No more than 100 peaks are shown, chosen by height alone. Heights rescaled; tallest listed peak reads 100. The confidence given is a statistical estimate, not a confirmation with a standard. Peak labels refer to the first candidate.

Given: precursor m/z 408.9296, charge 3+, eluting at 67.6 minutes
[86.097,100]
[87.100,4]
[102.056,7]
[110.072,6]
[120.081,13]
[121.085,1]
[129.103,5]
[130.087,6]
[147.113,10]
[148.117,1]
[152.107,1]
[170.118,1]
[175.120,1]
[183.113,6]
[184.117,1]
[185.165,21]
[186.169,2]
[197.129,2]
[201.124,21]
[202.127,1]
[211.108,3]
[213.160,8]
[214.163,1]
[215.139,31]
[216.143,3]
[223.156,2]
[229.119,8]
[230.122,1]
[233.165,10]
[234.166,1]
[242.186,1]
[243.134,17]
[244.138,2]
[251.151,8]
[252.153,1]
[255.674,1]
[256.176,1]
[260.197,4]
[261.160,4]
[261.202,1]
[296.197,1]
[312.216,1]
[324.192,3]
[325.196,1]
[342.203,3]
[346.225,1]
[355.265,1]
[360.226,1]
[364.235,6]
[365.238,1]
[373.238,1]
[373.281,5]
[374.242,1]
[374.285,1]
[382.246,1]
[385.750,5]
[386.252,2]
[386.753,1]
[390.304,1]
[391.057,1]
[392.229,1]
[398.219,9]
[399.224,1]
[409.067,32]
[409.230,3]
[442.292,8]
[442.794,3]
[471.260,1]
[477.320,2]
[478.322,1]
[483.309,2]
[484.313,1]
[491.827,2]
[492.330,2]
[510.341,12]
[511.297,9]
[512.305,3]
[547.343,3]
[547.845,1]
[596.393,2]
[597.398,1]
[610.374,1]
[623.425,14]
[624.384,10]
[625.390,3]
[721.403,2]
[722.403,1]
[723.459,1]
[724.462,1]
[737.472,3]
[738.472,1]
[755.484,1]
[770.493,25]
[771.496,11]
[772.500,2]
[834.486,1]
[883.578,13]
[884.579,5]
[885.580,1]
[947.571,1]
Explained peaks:
mz,ion
147.113,y1 +K
260.197,y2 +L
373.281,y3 +L
510.341,y4 +H
255.674,y4(2+)
623.425,y5 +L
312.216,y5(2+)
770.493,y6 +F
385.750,y6(2+)
883.578,y7 +L
442.292,y7(2+)
491.827,y8(2+) +V
243.134,b2 +LE
342.203,b3 +V
129.103,y1-H2O
130.087,y1-NH3
242.186,y2-H2O
355.265,y3-H2O
492.330,y4-H2O
547.343,y9-H2O(2+)
324.192,b3-H2O
834.486,b7-H2O
947.571,b8-H2O
215.139,a2
185.165,internal-VL-CO
201.124,internal-EV-CO
211.108,internal-EV-H2O
213.160,internal-VL
223.156,internal-LH-CO
229.119,internal-EV
233.165,internal-LF-CO
251.151,internal-LH
261.160,internal-LF
360.226,internal-VLF
364.235,internal-LHL
374.242,internal-LFL
398.219,internal-FLH
477.320,internal-LHLL
511.297,internal-LFLH
86.097,Imm-L/I
102.056,Imm-E
110.072,Imm-H
120.081,Imm-F
87.100,Imm-L/I M+1
121.085,Imm-F M+1
148.117,y1 M+1
186.169,internal-VL-CO M+1
202.127,internal-EV-CO M+1
214.163,internal-VL M+1
216.143,a2 M+1
230.122,internal-EV M+1
234.166,internal-LF-CO M+1
244.138,b2 M+1
252.153,internal-LH M+1
256.176,y4(2+) M+1
261.202,y2 M+1
325.196,b3-H2O M+1
365.238,internal-LHL M+1
374.285,y3 M+1
386.252,y6(2+) M+1
386.753,y6(2+) M+2
399.224,internal-FLH M+1
442.794,y7(2+) M+1
478.322,internal-LHLL M+1
512.305,internal-LFLH M+1
547.845,y9-H2O(2+) M+1
771.496,y6 M+1
772.500,y6 M+2
884.579,y7 M+1
885.580,y7 M+2
Top candidate: LEVLFLHLLK
Reliability: 99%
Other candidates: n/a
Formula: C61H101N13O13
Calculated mass: 1223.7642 Da
Mass error: +2.3 ppm
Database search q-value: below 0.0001
Source protein: DUF29 family protein (GPY51_22995, A0A6L9JV17)
Location: 52-61
Protein's organism: Photorhabdus laumondii
Precursor neutral mass: 1223.767 Da

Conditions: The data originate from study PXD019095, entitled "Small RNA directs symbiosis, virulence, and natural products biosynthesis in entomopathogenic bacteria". This sample is of Photorhabdus laumondii origin. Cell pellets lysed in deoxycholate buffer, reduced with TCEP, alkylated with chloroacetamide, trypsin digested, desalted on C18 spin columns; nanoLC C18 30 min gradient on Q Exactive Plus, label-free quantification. Digested with trypsin.